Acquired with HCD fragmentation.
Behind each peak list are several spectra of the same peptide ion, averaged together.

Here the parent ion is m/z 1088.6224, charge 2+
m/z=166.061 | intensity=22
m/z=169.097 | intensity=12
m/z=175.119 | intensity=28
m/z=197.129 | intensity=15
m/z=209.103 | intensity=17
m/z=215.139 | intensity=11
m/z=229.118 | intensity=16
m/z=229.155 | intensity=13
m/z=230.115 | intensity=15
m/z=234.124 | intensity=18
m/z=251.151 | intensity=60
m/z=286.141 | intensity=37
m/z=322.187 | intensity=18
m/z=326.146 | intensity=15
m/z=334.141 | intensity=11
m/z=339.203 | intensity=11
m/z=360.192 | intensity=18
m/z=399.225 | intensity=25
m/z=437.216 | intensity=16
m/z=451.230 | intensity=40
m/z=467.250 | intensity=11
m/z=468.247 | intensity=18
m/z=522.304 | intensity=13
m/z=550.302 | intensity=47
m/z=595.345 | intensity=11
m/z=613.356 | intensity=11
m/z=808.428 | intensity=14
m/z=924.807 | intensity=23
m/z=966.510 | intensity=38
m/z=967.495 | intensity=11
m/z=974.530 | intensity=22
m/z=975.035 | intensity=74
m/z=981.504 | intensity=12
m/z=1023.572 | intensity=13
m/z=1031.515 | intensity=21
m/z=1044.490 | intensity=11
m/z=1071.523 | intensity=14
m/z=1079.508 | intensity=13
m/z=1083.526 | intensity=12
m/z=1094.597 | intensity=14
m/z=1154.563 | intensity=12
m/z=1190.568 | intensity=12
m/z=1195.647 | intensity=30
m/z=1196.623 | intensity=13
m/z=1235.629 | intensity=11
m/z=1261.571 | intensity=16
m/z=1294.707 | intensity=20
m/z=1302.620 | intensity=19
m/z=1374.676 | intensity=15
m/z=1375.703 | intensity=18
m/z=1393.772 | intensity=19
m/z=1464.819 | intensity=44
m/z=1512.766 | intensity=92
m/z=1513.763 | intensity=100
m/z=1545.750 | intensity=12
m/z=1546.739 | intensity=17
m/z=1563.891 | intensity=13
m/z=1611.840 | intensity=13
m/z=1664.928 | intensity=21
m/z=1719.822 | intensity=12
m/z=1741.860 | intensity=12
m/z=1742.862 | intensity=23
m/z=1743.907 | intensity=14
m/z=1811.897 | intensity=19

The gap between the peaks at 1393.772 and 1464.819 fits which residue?
They sit 71.047 apart, and that matches alanine (A) (residue mass 71.037).

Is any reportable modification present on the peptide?
No modification to report.

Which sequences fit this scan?
DLGILTVAVVTKPFNFEGKK (high)

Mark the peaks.
966.51  y8
1094.60  y9
1195.65  y10
1294.71  y11
1393.77  y12
1464.82  y13
1563.89  y14
1664.93  y15
229.12  b2
286.14  b3
399.23  b4
613.36  b6
595.35  b6-H2O
334.14  internal-FEG

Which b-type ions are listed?
b2, b3, b4 and b6.